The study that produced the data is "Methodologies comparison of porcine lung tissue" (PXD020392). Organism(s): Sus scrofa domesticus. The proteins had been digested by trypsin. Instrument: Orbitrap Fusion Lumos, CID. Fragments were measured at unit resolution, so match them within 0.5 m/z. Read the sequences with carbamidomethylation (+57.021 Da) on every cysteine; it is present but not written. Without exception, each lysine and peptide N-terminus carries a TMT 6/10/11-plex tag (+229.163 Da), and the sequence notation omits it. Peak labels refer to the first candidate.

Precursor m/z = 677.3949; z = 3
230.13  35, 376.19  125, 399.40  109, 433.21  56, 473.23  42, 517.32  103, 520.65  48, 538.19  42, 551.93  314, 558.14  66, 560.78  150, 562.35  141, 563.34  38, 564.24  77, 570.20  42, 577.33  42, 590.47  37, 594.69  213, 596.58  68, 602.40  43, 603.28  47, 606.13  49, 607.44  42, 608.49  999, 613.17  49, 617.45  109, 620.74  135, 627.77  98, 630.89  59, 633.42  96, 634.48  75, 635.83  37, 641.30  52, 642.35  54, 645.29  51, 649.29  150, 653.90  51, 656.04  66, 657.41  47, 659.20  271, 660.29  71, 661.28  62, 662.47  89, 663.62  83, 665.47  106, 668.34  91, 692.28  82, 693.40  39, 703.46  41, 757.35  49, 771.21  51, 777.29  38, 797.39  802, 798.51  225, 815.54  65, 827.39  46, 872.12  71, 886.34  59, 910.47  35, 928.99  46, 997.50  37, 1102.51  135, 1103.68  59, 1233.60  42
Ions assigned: 399.40 is y7(2+); 517.32 is a3 or b7(2+); 551.93 is b8-H2O(2+); 560.78 is b8(2+); 608.49 is b9-H2O(2+); 617.45 is b9(2+); 757.35 is b5; 797.39 is y7; 798.51 is y7 iso1; 815.54 is b13(2+); 872.12 is b14(2+); 910.47 is y8; 997.50 is y9; 1102.51 is b8-H2O; 1103.68 is b8-H2O iso1; 1233.60 is b9
What it could be:
* LDSVIEFSIPDALLIR - good
Calculated mass: 2029.1662 Da
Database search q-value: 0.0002
Order not fixed by the main ion series: L1-I5, E6-F7, P10-L13, I15-R16